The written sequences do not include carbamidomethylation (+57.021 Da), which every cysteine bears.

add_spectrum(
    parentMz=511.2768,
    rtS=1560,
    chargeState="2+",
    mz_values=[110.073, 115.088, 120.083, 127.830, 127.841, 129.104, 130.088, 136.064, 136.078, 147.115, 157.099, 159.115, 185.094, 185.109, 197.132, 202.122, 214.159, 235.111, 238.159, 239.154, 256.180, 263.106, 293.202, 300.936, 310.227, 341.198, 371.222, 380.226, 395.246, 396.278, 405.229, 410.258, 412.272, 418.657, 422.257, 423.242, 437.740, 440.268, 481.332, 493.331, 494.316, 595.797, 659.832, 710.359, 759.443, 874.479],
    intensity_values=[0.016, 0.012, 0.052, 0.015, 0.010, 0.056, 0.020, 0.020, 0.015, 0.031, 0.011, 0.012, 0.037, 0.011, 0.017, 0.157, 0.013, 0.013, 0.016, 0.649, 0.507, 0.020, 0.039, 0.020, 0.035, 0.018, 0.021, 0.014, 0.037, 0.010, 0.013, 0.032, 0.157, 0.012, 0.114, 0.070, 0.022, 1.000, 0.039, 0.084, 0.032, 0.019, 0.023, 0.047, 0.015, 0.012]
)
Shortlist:
#1 FDEKNQLK, highly likely
Modifications: none; Molecular formula: C45H72N12O15; Precursor mass error: +14.7 ppm; Explained intensity: 8%; Cleavages seen: 3 of 7; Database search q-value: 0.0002; Measured neutral mass: 1020.539 Da; Residues the ladder does not order: E3-L7
Peaks accounted for: {"120.083": "imm F", "129.104": "y1-H2O", "130.088": "y1-NH3", "147.115": "y1", "235.111": "a2", "263.106": "b2", "371.222": "y6-H2O++", "380.226": "y6++", "437.740": "y7++", "759.443": "y6", "874.479": "y7"}

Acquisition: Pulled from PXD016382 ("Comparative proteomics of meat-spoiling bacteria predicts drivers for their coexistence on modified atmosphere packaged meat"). Sample details: material: bacterial cells; medium: meat simulation medium; time: exponential growth phase. The proteins were cleaved with trypsin. Run on Q Exactive HF-X, fragmented with HCD.